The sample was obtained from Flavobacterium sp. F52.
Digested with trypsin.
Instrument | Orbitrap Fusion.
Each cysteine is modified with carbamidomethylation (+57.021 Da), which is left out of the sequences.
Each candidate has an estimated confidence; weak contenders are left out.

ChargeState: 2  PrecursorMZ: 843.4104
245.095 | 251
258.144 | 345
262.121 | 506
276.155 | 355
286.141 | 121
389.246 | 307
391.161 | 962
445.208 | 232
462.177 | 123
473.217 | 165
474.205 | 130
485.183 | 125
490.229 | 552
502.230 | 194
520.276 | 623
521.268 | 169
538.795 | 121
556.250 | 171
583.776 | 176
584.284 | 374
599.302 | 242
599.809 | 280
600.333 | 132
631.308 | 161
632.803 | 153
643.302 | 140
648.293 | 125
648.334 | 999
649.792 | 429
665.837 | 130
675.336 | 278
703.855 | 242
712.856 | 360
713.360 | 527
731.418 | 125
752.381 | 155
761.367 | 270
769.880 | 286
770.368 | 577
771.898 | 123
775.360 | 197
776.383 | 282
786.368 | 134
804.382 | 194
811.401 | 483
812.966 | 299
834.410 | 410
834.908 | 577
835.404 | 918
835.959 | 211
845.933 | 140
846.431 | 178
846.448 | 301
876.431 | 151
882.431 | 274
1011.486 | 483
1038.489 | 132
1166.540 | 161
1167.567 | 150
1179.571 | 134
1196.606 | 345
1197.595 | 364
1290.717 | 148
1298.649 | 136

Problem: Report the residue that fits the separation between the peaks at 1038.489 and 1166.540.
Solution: They sit 128.051 apart, and that matches glutamine (Q) (residue mass 128.059).

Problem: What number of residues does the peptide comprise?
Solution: The peptide is 14 residues long.

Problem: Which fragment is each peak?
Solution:
245.10 → b_2-NH3
258.14 → y_2-H2O
262.12 → b_2
276.16 → y_2
286.14 → EVG internal
389.25 → y_3
391.16 → b_3
490.23 → b_4
502.23 → QMLE internal
520.28 → y_4
583.78 → b_10++
631.31 → y_5-NH3
648.33 → y_5
675.34 → b_6
703.86 → y_12-H2O++
712.86 → y_12++
713.36 → y_12++ isotope
761.37 → b_13-H2O++
769.88 → y_13++
770.37 → b_13++
786.37 → b_7-H2O
804.38 → b_7
811.40 → y_6
834.41 → precursor-H2O++
834.91 → precursor-NH3++
835.40 → precursor-NH3++ isotope
882.43 → y_7
1011.49 → y_8
1038.49 → b_9
1166.54 → b_10
1179.57 → y_10-NH3
1196.61 → y_10

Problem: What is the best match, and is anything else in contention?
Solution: FNEVGKEAYQMLEK (99%)

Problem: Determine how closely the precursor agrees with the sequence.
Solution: The theoretical value, m/z 843.4138, yields a relative error of -4.0 ppm.

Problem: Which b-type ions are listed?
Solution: b2, b3, b4, b6, b7, b9, b10 and b13.